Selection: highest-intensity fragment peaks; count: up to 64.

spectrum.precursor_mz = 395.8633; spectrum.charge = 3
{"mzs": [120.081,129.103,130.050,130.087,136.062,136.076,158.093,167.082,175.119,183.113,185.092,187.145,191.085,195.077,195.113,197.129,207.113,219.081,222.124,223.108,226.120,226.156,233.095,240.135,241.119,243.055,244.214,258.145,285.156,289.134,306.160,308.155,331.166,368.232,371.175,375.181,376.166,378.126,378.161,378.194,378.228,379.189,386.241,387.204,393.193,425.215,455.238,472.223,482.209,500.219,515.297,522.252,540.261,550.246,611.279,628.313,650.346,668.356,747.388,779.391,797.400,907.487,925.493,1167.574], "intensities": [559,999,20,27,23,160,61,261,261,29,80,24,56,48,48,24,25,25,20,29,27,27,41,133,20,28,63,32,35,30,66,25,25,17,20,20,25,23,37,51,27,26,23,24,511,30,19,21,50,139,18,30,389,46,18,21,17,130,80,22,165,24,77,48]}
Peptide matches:
1. EMKEKFSMR (confidence 99%)
PTMs: none
Monoisotopic mass: 1184.5682 Da
Mass error: -0.1 ppm
Cleavages seen: 7 of 8
Protein's organism: Homo sapiens
Order not fixed by the main ion series: E1-M2
Fragment matches: 120.081 (immonium F), 158.093 (y1-NH3), 175.119 (y1), 191.085 (internal-SM-CO), 219.081 (internal-SM), 233.095 (a2), 240.135 (internal-KE-H2O), 258.145 (internal-KE), 289.134 (y2-NH3), 306.160 (y2), 368.232 (internal-KEK-H2O), 371.175 (b3-H2O), 375.181 (y3-H2O), 376.166 (y3-NH3), 386.241 (internal-KEK), 393.193 (y3), 500.219 (b4-H2O), 522.252 (y4-H2O), 540.261 (y4), 628.313 (b5-H2O), 650.346 (y5-H2O), 668.356 (y5), 779.391 (y6-H2O), 797.400 (y6), 907.487 (y7-H2O), 925.493 (y7)

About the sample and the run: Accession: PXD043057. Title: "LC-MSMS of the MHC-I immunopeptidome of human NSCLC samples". Organism: Homo sapiens. Experimental condition: material: lung tumor tissue; clinical group: non-small cell lung carcinoma; extract: MHC class I immunoprecipitation (W6/32), eluted peptides. Data were acquired on peptides that had not been treated with a protease. Which instrument? orbitrap.